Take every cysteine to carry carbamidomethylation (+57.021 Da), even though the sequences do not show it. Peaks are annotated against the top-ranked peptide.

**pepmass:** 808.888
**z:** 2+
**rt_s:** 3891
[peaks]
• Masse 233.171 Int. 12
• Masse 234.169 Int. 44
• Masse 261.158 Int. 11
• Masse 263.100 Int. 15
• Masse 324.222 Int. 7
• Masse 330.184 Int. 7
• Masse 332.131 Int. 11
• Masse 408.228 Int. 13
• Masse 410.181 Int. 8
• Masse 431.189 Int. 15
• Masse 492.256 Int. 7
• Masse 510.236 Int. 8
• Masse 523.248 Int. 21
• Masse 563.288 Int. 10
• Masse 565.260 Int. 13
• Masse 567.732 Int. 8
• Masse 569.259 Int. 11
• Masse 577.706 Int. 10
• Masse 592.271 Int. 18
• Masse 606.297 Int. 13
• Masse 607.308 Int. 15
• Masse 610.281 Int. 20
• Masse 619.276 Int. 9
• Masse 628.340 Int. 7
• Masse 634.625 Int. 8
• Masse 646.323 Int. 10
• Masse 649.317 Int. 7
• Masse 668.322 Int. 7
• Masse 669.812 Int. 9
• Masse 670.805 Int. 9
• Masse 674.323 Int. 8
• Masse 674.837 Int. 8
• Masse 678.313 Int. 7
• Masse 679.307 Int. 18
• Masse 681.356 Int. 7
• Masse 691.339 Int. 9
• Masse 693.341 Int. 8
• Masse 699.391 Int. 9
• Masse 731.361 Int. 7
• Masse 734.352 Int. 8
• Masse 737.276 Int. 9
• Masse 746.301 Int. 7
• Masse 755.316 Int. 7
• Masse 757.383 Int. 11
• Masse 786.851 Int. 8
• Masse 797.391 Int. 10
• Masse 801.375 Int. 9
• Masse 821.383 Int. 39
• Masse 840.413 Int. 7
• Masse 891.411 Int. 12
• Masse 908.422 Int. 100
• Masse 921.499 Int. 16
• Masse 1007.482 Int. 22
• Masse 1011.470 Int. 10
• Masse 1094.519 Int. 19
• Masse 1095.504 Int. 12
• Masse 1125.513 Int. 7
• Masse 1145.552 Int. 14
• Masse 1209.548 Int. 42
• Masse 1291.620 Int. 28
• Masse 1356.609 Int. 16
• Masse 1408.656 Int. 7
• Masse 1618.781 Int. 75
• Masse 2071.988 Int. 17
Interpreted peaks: 492.256 y(4), 606.297 y(5), 734.352 y(6), 821.383 y(7), 908.422 y(8), 1007.482 y(9), 1094.519 y(10), 1209.548 y(11), 1356.609 y(12), 261.158 b(2), 408.228 b(3), 523.248 b(4), 610.281 b(5), 1011.470 b(9), 1125.513 b(10), 1145.552 y(11)-CH4SO, 592.271 b(5)-H2O, 691.339 b(6)-H2O, 263.100 FD internal
Possible peptides:
1. FLFDSVSSQNM[Oxidation]GLR | confident, 99%
Elemental formula: C70H109N19O23S
Theoretical neutral mass: 1615.7664 Da
Bonds covered: 9 of 13
Protein: Importin 5 (IPO5, A0ABI0P597)
Protein positions: 135-148
Measured neutral mass: 1615.761 Da

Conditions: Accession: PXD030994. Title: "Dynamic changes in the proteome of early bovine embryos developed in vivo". The material is from Bos taurus. Recorded for this sample: strain: Holstein (donor dams); material: pooled embryos; setting: developed in vivo; time: 8-12 cell stage. Enzyme used for proteolysis: trypsin. The mass spectrometer used for acquisition was timsTOF Pro.